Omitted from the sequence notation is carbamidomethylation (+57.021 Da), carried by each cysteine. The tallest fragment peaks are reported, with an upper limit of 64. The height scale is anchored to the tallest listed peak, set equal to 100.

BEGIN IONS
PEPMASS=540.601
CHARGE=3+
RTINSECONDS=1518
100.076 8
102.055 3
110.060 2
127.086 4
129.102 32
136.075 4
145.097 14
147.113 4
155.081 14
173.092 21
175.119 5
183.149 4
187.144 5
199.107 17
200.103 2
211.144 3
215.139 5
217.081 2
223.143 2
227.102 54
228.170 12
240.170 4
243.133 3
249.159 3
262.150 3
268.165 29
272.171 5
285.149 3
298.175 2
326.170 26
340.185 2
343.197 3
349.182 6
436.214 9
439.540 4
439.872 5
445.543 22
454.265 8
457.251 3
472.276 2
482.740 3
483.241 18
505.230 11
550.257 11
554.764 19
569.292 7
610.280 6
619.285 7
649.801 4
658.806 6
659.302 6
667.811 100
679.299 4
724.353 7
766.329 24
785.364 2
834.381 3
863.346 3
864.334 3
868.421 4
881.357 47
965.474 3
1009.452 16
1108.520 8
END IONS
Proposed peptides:
1. ATIPEVKN(deam)SENSSSR (secure)
Mods: deamidation on N8
Chemical formula: C65H110N20O28
Share of listed intensity explained: 84%
Backbone bonds with an ion: 13 of 14
From protein: LINE-1 type transposase domain-containing protein 1 (L1TD1, Q5T7N2)
Measured neutral mass: 1618.781 Da
Interpreted peaks: imm(E) = 102.06 | a2 = 145.10 | b2-H2O = 155.08 | b2 = 173.09 | y1 = 175.12 | internal IP-CO = 183.15 | internal TI-CO = 187.14 | internal PE-CO = 199.11 | internal IP = 211.14 | internal TI = 215.14 | internal SE = 217.08 | internal PE = 227.10 | internal VK = 228.17 | y2 = 262.15 | b3-H2O = 268.17 | internal PEV = 326.17 | internal IPE = 340.19 | internal VKN(deam) = 343.20 | y3 = 349.18 | y4 = 436.21 | y12^3+ = 445.54 | internal PEVK = 454.27 | y13^3+ = 483.24 | y9^2+ = 505.23 | y5 = 550.26 | y10^2+ = 554.76 | internal PEVKN(deam) = 569.29 | y11-H2O^2+ = 610.28 | y11^2+ = 619.29 | y12-H2O^2+ = 658.81 | y12-NH3^2+ = 659.30 | y12^2+ = 667.81 | y6 = 679.30 | y13^2+ = 724.35 | y7 = 766.33 | y8-H2O = 863.35 | y8-NH3 = 864.33 | y8 = 881.36 | y9 = 1009.45 | y10 = 1108.52

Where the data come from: Biological source: Homo sapiens. For digestion, trypsin was used. Fragmentation | HCD.